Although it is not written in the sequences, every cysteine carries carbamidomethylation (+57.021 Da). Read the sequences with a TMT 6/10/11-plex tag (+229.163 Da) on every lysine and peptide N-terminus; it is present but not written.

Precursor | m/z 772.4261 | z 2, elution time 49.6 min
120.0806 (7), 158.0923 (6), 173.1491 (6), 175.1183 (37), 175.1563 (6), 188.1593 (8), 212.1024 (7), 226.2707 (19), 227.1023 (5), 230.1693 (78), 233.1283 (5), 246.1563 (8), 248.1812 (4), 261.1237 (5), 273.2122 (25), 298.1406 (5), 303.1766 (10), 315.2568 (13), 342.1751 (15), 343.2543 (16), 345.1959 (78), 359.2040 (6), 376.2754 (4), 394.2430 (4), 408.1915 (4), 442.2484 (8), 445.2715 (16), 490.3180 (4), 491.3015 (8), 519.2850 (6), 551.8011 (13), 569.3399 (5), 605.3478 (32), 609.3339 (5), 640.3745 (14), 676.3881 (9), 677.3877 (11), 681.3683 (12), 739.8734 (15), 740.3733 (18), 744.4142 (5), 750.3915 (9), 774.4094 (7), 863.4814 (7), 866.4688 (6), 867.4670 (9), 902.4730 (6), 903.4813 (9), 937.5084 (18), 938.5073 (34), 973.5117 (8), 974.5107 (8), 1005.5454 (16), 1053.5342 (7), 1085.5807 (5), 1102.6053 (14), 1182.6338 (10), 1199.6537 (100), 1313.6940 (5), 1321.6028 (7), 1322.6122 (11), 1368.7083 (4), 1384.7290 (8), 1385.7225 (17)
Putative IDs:
* DPPPNLPYFVR (prob. 0.99)
Modifications: only the fixed ones; Intensity explained: 46%; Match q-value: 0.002; Protein match: Large ribosomal subunit protein mL49 (MRPL49, Q13405); Organism: Homo sapiens; Observed mass: 1542.838 Da; Residues the ladder does not order: P4-N5, P7-V10
Annotation:
1199.6537,y10
345.1959,b1
230.1693,intact tag
175.1183,y1
1005.5454,y8
1102.6053,y9
551.8011,y9^2+
681.3683,y5
1182.6338,y10-NH3
750.3915,b5
442.2484,b2
863.4814,b6
120.0806,imm(F)
158.0923,y1-NH3
1085.5807,y9-NH3
408.1915,int PYF

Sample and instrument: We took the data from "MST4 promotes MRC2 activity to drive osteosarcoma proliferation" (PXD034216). Sampled organism(s): Homo sapiens. Sample details: strain: SaOS-2; material: osteosarcoma cells; tmt mix: MST4 overexpression and empty vector control, three replicates each. The digestion used trypsin. Instrument: Orbitrap Fusion (fragmentation by HCD).